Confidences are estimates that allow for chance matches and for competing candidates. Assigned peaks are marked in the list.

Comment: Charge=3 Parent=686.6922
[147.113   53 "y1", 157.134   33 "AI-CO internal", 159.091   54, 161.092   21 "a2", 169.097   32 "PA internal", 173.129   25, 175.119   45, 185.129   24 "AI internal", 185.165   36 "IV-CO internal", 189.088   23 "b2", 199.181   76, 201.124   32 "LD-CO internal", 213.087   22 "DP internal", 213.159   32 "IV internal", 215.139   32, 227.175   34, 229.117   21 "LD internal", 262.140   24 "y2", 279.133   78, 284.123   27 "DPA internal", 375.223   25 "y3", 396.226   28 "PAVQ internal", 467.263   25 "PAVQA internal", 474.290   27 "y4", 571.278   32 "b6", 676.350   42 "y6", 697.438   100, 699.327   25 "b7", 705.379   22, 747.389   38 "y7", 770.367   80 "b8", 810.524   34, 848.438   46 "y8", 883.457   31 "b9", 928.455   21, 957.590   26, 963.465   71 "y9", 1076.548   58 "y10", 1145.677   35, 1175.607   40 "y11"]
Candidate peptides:
* TSDPAVQAIVLDTASDVLDK: very high
Molecular formula: C88H148N22O34; Monoisotopic mass: 2057.0528 Da; Precursor error: +0.9 ppm; Share of listed intensity explained: 62%; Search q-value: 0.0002; Protein's organism: Homo sapiens; Neutral mass: 2057.055 Da; Cleavage: one end was not made by the enzyme; Order taken from the database: T1-S2, D3-V6, S15-D16

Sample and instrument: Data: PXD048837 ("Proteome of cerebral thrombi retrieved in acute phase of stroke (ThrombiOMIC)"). The origin of the sample is Homo sapiens. Experimental condition: material: cerebral thrombus; clinical group: acute ischemic stroke with large vessel occlusion; treatment: mechanical thrombectomy; extract: gel portion 130-40 kDa, in-gel tryptic digest. The proteins had been digested by trypsin. Peptides were fragmented with HCD and the spectra were recorded on Q Exactive.